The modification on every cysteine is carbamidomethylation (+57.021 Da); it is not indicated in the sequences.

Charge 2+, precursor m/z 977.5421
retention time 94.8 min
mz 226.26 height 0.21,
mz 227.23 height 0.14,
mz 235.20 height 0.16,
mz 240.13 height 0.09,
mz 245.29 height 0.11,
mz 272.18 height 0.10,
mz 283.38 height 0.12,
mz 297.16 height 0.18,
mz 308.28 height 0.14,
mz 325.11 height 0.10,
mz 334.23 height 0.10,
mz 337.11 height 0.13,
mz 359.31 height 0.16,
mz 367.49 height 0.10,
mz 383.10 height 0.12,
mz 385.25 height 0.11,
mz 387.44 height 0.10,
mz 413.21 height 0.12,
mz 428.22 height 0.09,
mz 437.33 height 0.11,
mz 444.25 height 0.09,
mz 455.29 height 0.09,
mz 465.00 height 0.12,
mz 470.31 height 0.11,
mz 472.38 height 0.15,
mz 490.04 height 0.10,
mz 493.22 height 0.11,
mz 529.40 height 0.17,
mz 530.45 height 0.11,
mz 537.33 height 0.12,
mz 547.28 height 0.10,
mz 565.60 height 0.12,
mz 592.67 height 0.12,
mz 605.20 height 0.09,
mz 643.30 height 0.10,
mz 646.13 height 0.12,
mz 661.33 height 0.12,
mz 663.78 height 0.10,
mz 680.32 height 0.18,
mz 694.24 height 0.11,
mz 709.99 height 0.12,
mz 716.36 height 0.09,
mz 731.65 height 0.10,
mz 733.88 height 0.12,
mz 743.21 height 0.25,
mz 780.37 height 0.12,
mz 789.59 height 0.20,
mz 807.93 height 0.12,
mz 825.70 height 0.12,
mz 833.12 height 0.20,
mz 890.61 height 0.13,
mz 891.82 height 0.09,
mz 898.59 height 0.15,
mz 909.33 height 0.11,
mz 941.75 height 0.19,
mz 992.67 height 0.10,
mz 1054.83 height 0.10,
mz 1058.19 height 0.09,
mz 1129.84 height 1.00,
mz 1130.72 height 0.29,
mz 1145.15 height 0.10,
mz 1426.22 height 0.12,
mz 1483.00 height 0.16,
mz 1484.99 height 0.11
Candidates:
* AGLETGPQAPAAAPLILGHIG [good]
Mods: none
Molecular formula: C88H144N24O26
Share of listed intensity explained: 24%
Source protein: Pyrimidine-nucleoside phosphorylase (DR_0443, Q9RX72)
Location: 458-478
Assignments: 1129.84 (y12), 1130.72 (y12 13C), 529.40 (b6), 1483.00 (y16), 472.38 (b5), 308.28 (y3-H2O), 890.61 (y9), 565.60 (y12^2+)

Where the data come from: Enzyme: trypsin. Fragmentation was done with HCD. Fragments were measured at unit resolution, so match them within 0.5 m/z.